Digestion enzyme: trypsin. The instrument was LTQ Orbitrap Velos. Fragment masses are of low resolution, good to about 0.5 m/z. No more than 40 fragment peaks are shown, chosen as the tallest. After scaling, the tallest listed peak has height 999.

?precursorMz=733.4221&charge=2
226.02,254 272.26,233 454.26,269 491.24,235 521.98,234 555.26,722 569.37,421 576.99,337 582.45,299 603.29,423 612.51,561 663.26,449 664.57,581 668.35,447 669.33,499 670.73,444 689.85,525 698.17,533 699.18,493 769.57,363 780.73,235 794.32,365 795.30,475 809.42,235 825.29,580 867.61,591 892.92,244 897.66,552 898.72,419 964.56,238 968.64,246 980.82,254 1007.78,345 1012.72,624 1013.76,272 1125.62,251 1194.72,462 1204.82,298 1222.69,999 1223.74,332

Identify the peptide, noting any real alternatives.
KDPLDQTIGLIPR
Confidence: high

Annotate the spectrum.
272.26 y2, 555.26 y5, 668.35 y6, 769.57 y7, 897.66 y8, 1012.72 y9, 1125.62 y10, 1222.69 y11, 669.33 y12 2+, 454.26 b4, 569.37 b5, 968.64 b9, 1194.72 b11, 1204.82 y11-H2O, 226.02 b2-H2O, 1013.76 y9 M+1, 1223.74 y11 M+1

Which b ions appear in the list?
b4, b5, b9 and b11.